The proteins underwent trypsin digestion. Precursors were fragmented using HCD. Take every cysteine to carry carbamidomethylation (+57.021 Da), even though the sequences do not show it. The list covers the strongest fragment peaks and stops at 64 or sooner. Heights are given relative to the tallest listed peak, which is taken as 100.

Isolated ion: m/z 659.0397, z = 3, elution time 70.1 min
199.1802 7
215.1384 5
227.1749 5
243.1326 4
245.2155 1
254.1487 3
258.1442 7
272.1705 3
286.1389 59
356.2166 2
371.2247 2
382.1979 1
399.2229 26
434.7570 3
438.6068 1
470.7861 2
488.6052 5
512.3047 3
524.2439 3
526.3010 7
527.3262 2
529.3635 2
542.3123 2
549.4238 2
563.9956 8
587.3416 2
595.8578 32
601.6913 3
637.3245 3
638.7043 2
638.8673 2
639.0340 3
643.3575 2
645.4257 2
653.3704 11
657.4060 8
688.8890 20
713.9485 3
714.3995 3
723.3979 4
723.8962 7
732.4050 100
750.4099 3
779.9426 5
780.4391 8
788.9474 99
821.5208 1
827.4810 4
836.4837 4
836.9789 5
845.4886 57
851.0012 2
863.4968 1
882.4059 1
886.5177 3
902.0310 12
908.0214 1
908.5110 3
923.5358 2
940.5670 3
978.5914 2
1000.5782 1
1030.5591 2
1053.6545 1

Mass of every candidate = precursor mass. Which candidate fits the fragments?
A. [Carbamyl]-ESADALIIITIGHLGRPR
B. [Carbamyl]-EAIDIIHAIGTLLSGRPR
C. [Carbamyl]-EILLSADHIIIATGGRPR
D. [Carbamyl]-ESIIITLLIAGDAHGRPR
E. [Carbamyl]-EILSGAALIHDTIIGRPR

Option C: [Carbamyl]-EILLSADHIIIATGGRPR.

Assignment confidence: 0.99
Fragment ions: y2 272.1705 | y5 542.3123 | y6 643.3575 | y7 714.3995 | y8 827.4810 | y9 940.5670 | y9 2+ 470.7861 | y10 1053.6545 | y10 2+ 527.3262 | y11 2+ 595.8578 | y12 2+ 653.3704 | y13 2+ 688.8890 | y14 2+ 732.4050 | y15 2+ 788.9474 | y15 3+ 526.3010 | y16 2+ 845.4886 | y16 3+ 563.9956 | y17 2+ 902.0310 | y17 3+ 601.6913 | b2 286.1389 | b3 399.2229 | b4 512.3047 | y9-NH3 923.5358 | y11-NH3 2+ 587.3416 | y14-H2O 2+ 723.3979 | y14-NH3 2+ 723.8962 | y15-H2O 2+ 779.9426 | y15-NH3 2+ 780.4391 | y16-H2O 2+ 836.4837 | y16-NH3 2+ 836.9789 | a2 258.1442 | a3 371.2247 | internal-IL-CO 199.1802 | internal-IL 227.1749